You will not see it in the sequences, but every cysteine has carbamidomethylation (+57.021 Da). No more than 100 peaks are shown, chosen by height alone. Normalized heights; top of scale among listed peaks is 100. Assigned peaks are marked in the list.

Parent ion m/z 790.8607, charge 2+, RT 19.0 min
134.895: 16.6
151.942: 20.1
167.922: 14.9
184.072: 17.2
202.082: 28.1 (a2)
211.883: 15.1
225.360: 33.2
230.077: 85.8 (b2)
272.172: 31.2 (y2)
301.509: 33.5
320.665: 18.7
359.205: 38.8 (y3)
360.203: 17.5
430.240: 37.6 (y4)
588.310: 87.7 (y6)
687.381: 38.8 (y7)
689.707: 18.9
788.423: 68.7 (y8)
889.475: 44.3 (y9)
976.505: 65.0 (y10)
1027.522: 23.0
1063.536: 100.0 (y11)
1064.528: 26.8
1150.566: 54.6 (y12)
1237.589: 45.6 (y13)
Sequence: NDNSSSSTTVSAASPR
Reliability: 0.99
Formula: C60H101N21O29
Mass error: -0.4 ppm
Cleavages seen: 12 of 15
Measured neutral mass: 1579.707 Da
Order taken from the database: N1-D2, S11-A12, P15-R16

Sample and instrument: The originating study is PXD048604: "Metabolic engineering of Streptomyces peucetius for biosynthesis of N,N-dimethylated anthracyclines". The analysed material came from Streptomyces peucetius subsp. caesius. The protease used was trypsin. Instrument and fragmentation method: Q Exactive HF, HCD.